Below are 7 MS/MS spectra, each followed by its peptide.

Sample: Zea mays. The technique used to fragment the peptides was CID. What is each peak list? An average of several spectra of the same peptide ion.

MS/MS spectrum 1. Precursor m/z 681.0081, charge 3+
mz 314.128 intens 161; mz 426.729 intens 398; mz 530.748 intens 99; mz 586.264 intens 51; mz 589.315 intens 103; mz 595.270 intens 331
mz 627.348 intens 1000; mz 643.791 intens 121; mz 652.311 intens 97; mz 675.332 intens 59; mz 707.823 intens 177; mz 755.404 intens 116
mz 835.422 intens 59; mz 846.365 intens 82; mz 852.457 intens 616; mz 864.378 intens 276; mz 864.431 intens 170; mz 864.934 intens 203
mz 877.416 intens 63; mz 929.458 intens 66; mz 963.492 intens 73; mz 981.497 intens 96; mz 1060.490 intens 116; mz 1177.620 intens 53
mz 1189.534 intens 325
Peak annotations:
314.128  b3
426.729  y7^2
530.748  b11^2
586.264  b12-H2O^2
589.315  y10^2
595.270  b12^2
627.348  y5
643.791  b13^2
707.823  b14^2
755.404  y6
835.422  y7-NH3
846.365  b9-H2O
852.457  y7
864.378  b9
864.431  y16^2
864.934  y16^2 13C
963.492  y8-H2O
981.497  y8
1060.490  b11
1177.620  y10
1189.534  b12
Putative peptide: SPEPGSHATPVEPQPLQNR (90%)
Stretches of unproven order: S1-E3, P4-T9, P10-V11, P15-R19

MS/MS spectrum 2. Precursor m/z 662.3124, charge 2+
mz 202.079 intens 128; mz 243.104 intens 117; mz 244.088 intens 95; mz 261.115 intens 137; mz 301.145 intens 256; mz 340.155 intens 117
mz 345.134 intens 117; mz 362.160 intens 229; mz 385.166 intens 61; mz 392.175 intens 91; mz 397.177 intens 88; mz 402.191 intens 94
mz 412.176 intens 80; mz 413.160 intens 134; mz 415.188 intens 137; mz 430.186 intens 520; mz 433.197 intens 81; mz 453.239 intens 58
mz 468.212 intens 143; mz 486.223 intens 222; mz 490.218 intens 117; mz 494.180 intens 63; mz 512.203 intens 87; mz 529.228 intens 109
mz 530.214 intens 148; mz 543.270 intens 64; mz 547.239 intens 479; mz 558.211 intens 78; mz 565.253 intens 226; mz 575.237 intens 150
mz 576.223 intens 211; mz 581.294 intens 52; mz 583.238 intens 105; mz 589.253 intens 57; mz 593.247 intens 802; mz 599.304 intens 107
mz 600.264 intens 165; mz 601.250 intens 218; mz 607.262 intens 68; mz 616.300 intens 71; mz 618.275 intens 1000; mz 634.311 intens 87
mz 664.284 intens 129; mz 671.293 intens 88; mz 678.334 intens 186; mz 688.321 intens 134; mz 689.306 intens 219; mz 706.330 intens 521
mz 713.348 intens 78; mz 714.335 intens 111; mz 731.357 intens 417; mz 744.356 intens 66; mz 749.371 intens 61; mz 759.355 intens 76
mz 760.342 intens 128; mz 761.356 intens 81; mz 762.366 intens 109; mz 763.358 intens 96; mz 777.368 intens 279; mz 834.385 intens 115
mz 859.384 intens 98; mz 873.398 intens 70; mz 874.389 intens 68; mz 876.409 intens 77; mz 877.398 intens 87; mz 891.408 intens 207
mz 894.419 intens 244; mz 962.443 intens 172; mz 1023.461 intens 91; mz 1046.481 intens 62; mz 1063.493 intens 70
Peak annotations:
202.079  b2
243.104  y2-H2O
244.088  y2-NH3
261.115  y2
301.145  b3
345.134  y3-NH3
362.160  y3
392.175  int. VEY
402.191  a4
412.176  b4-H2O
413.160  b4-NH3
415.188  y4-H2O
430.186  b4
433.197  y4
490.218  y5
529.228  y6-H2O
530.214  y6-NH3
547.239  y6
565.253  a5
575.237  b5-H2O
576.223  b5-NH3
593.247  b5
600.264  y7-H2O
601.250  y7-NH3
618.275  y7
678.334  a6
688.321  b6-H2O
689.306  b6-NH3
706.330  b6
713.348  y8-H2O
714.335  y8-NH3
731.357  y8
749.371  a7
759.355  b7-H2O
760.342  b7-NH3
761.356  b7-NH3 13C
777.368  b7
834.385  b8
873.398  b9-H2O
874.389  b9-NH3
876.409  y9-H2O
877.398  y9-NH3
891.408  b9
894.419  y9
962.443  b10
1023.461  y10
1063.493  b11
Putative peptide: SNVEYIAGGATQN (99%)
Stretches of unproven order: S1-N2, Q12-N13

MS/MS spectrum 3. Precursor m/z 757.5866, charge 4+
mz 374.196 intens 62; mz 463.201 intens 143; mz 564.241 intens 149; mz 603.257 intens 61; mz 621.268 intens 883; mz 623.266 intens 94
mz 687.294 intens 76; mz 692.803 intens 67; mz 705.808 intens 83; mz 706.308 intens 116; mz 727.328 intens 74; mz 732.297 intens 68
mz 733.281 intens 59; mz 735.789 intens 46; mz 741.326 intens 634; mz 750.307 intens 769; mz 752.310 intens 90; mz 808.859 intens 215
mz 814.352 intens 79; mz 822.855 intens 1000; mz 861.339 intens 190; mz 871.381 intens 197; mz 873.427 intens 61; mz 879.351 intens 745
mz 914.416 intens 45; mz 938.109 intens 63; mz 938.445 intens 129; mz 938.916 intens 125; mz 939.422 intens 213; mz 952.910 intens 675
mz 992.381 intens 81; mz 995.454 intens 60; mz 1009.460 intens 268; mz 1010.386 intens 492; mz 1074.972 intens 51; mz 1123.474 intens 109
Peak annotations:
374.196  int. PYL
463.201  y3
564.241  y4
603.257  y5-H2O
621.268  y5
687.294  b6
705.808  b13^2
706.308  b13^2 13C
732.297  y6-H2O
733.281  y6-NH3
741.326  b14^2
750.307  y6
822.855  b15^2
861.339  y7-H2O
871.381  b16^2
879.351  y7
914.416  b9
952.910  b17^2
992.381  y8-H2O
1009.460  b18^2
1010.386  y8
1074.972  b19^2
1123.474  y9
Putative peptide: SYIAHN(+0.98)GGLHTEEAYPYLMEEGTC(+57.02)QR (99%)
Stretches of unproven order: S1-N6, G7-L9, H10-E13, C24-R26

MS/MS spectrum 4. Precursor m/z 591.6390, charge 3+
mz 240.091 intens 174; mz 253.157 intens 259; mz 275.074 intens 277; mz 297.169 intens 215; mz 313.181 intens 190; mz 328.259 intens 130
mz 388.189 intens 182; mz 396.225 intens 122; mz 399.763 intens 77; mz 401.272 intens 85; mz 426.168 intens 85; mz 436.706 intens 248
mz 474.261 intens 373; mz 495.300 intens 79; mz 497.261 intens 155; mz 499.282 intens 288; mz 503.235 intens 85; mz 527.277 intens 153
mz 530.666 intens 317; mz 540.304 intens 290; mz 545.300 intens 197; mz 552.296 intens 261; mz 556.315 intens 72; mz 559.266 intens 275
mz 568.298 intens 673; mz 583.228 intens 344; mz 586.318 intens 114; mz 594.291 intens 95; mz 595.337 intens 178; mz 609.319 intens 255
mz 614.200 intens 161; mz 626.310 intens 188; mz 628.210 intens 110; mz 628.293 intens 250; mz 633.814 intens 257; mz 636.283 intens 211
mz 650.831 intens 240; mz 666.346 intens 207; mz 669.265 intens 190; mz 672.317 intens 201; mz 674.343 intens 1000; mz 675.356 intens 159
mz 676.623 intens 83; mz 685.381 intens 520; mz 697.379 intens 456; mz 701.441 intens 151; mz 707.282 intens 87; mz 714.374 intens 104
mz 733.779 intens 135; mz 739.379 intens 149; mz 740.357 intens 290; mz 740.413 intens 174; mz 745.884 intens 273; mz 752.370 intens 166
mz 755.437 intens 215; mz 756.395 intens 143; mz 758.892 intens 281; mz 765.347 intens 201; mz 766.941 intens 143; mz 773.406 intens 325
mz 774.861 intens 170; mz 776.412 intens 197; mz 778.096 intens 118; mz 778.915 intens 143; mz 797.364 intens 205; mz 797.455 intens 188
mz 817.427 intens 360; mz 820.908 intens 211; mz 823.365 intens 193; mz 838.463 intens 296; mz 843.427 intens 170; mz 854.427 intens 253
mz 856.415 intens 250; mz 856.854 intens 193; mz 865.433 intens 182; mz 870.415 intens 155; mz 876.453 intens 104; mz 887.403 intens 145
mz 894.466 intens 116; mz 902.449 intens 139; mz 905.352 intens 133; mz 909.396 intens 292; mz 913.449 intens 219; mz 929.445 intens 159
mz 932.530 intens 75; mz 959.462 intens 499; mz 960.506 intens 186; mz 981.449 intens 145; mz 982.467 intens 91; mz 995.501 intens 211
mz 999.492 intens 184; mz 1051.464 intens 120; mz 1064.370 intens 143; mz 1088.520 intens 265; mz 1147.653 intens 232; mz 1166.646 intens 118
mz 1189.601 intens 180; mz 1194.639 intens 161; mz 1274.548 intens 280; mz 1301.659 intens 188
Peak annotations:
313.181  int. QIA
474.261  y4
527.277  y5-H2O
545.300  y5
568.298  b6-H2O
586.318  b6
594.291  y11^2
674.343  y6
675.356  y6 13C
685.381  b7
773.406  y7
843.427  y16^2
929.445  b9
959.462  y9
982.467  b10-H2O
1088.520  y10
Putative peptide: SQIASVVEDAVEAADLR (99%)
Stretches of unproven order: Q2-V6, A14-R17

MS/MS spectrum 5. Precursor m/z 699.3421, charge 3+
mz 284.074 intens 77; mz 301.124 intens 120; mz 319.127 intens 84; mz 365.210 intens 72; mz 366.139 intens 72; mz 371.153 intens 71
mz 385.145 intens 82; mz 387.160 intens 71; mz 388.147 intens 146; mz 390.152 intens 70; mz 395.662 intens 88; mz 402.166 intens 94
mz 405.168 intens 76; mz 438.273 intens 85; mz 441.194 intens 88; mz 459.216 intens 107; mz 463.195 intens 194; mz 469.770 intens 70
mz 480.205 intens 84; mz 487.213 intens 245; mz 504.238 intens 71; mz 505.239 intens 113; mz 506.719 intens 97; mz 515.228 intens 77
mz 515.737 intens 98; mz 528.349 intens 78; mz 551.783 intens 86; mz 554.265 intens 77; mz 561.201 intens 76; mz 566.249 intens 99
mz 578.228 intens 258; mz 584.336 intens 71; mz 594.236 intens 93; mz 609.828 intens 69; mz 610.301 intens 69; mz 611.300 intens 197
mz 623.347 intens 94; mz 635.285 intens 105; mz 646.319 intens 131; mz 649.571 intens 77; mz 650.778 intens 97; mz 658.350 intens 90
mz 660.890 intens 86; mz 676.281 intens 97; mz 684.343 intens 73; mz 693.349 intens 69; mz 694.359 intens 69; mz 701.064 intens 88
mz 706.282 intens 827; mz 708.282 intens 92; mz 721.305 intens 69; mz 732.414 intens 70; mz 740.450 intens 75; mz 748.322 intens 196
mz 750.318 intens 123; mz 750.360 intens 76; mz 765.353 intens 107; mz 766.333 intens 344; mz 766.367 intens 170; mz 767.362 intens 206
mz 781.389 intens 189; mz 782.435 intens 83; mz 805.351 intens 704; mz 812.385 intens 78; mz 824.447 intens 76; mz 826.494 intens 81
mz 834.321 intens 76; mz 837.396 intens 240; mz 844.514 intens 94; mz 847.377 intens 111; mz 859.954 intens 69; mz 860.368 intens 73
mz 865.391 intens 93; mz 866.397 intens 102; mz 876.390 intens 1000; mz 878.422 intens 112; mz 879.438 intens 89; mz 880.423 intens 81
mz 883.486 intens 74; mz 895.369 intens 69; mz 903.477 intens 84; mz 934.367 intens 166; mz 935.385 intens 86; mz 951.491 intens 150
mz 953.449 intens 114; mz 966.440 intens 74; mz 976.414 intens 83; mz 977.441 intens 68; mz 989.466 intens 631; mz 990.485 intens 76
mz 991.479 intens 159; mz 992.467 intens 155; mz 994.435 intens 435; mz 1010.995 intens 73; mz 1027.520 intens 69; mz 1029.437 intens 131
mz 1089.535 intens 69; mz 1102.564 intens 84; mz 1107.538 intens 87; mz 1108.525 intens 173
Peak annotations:
387.160  b3-H2O
388.147  b3-NH3
405.168  b3
463.195  y3
487.213  b4-NH3
504.238  b4
551.783  y9^2
561.201  y4-NH3
578.228  y4
706.282  y5
748.322  b6-H2O
766.333  b6
805.351  y6
837.396  y14-H2O^2
847.377  b7-H2O
865.391  b7
866.397  b7 13C
876.390  y7
966.440  a8
976.414  b8-H2O
989.466  y8
990.485  y8 13C
994.435  b8
1089.535  b9-H2O
1102.564  y9
1107.538  b9
Putative peptide: QFEVFDVELLAVQDC(+57.02)QR (99%)
Stretches of unproven order: Q1-E3, F5-D6, C15-R17

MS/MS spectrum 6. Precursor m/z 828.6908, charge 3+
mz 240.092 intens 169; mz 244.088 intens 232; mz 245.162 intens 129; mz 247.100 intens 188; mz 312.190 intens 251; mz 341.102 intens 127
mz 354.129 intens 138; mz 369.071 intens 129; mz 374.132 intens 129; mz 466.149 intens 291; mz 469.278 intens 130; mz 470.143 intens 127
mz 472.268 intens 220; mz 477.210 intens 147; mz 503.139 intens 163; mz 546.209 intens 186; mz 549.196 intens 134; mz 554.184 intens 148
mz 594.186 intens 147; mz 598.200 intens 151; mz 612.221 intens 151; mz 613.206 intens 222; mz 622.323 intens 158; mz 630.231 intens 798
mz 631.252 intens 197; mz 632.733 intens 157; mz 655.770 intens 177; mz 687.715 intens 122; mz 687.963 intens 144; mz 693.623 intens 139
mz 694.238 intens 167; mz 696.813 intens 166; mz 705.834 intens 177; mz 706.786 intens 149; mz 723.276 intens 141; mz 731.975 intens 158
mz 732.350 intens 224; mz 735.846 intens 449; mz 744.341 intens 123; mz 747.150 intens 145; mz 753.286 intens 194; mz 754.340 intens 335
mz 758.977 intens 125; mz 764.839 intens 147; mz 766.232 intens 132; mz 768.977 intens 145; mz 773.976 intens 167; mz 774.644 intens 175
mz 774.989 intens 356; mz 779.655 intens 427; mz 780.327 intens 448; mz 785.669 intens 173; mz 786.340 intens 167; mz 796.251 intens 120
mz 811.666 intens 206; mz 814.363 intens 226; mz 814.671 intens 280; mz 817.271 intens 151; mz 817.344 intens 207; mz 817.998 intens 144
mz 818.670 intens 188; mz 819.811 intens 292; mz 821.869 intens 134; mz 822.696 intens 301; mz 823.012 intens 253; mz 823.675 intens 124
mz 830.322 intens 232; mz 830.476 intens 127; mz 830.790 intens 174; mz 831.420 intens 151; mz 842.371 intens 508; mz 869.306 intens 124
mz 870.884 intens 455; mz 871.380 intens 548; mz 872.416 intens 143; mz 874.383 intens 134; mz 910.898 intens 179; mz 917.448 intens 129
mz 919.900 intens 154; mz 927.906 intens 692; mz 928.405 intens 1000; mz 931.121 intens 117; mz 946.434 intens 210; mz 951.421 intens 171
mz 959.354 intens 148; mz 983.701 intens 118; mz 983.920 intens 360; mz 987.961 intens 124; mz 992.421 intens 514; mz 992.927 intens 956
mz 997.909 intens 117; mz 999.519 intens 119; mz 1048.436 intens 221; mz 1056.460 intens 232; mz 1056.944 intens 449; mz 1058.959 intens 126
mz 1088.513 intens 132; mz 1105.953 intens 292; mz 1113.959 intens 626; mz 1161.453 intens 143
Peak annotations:
240.092  b2-H2O
472.268  y4
612.221  b5-H2O
613.206  b5-NH3
630.231  b5
696.813  y13-H2O^2
705.834  y13^2
732.350  y6
754.340  y14-H2O^2
785.669  y22^3
823.012  precursor-NH3^3
831.420  y7
842.371  y16^2
870.884  y17^2
871.380  y17^2 13C
927.906  y18^2
928.405  y18^2 13C
946.434  y8
959.354  b9
983.920  y19-NH3^2
992.421  y19^2
992.927  y19^2 13C
1056.460  y20^2
1056.944  y20^2 13C
1088.513  y10
1113.959  y21^2
Putative peptide: (+42.01)-SQDQENGGTN(+0.98)GQHAADVMEVEPK (95%)
Stretches of unproven order: G8-T9, G11-H13, M18-E19, V20-K23

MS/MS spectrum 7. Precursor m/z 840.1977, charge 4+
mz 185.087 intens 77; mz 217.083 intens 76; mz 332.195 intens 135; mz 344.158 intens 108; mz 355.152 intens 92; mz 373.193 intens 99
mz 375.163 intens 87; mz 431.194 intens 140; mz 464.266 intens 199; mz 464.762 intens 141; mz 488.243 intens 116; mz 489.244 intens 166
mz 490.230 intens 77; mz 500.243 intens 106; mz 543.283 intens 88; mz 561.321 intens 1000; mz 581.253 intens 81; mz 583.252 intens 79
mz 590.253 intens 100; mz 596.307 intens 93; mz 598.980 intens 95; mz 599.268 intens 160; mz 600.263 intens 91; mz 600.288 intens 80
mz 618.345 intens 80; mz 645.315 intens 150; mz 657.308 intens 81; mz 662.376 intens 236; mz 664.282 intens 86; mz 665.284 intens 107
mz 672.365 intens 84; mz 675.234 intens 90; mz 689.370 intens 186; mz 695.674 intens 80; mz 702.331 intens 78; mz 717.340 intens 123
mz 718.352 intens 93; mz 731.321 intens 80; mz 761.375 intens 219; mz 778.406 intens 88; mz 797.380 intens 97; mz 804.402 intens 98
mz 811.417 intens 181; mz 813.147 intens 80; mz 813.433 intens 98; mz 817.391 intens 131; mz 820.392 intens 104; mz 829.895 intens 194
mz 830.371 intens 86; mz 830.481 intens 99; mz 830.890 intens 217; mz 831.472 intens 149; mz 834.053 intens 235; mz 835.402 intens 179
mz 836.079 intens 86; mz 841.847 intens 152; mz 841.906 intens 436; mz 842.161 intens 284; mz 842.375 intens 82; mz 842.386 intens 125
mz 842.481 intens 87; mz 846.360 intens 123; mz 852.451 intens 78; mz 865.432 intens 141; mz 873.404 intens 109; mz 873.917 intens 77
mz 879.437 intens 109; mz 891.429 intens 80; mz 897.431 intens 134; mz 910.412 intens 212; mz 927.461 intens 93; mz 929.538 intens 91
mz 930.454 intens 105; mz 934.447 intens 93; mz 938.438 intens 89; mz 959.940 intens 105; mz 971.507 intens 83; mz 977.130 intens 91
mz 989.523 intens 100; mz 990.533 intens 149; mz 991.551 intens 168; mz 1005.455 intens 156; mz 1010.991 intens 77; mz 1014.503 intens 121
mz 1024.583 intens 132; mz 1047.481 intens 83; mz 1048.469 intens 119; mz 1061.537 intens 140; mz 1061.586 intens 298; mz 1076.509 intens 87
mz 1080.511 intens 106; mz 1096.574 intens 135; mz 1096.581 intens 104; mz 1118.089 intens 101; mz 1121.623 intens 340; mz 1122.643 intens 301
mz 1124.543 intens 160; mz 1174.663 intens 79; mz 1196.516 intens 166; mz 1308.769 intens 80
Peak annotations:
431.194  b5
464.266  y9^2
464.762  y9^2 13C
561.321  y11^2
581.253  b7-H2O
599.268  b7
600.263  b7 13C
662.376  y6
813.433  y8-NH3
830.481  y8
910.412  b10
1024.583  y10
1121.623  y11
1122.643  y11 13C
1124.543  b12
Putative peptide: SAASNPAPVDLTPSTSLEVNVSVPPPPAPPPVPR (90%)
Stretches of unproven order: S1-N5, P6-A7, P8-D10, L11-T12, P13-V23, P27-A28, P29-R34